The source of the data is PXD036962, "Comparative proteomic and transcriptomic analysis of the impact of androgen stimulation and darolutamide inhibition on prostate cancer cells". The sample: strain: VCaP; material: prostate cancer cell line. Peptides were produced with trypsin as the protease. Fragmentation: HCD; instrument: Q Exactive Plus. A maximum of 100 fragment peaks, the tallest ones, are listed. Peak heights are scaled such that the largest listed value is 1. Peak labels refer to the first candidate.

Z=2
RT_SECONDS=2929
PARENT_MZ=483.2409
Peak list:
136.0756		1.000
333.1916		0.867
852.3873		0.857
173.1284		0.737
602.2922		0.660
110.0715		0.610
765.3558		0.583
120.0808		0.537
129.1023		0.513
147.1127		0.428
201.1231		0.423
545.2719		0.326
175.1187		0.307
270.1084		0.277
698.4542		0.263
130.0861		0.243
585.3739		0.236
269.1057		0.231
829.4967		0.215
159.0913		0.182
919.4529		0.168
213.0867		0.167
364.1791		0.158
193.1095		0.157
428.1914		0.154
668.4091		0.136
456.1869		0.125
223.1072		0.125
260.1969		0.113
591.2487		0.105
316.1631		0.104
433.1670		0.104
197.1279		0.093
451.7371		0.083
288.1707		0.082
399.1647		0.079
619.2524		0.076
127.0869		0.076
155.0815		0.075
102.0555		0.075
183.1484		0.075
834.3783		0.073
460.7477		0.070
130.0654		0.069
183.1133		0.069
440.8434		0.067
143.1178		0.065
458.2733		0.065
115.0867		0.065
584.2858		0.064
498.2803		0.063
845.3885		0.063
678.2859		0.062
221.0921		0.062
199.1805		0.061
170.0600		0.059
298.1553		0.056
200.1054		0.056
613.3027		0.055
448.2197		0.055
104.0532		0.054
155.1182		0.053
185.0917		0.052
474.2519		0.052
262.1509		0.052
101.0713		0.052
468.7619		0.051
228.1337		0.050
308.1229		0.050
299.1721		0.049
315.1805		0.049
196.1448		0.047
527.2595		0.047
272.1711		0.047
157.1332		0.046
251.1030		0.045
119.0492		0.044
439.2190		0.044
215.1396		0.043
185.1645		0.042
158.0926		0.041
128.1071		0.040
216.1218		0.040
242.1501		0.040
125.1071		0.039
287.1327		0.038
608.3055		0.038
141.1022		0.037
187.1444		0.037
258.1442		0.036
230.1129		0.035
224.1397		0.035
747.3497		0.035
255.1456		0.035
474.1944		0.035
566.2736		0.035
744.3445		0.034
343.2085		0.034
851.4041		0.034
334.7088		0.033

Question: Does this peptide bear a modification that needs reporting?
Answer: None.

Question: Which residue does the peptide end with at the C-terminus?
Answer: Lysine, i.e. K.

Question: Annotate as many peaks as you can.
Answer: {"147.1127": "y1", "333.1916": "y2", "448.2197": "y3", "545.2719": "y4", "602.2922": "y5", "765.3558": "y6", "852.3873": "y7", "201.1231": "b2", "129.1023": "y1-H2O", "130.0861": "y1-NH3", "315.1805": "y2-H2O", "316.1631": "y2-NH3", "527.2595": "y4-H2O", "584.2858": "y5-H2O", "747.3497": "y6-H2O", "834.3783": "y7-H2O", "183.1133": "b2-H2O", "173.1284": "a2", "127.0869": "int GP-CO", "155.0815": "int GP", "185.0917": "int PD-CO", "213.0867": "int PD", "221.0921": "int YG", "223.1072": "int SY-CO", "251.1030": "int SY", "270.1084": "int GPD", "308.1229": "int SYG", "399.1647": "int PDW", "456.1869": "int GPDW", "136.0756": "imm Y", "159.0913": "imm W"}

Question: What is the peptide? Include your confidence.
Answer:
* ISYGPDWK (99%)

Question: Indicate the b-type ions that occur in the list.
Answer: b2.

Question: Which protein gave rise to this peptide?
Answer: Beta-hexosaminidase subunit alpha (HEXA, P06865), residues 425 to 432.

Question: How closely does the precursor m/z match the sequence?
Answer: Taking 483.2400 as the calculated m/z, the error equals +1.9 ppm.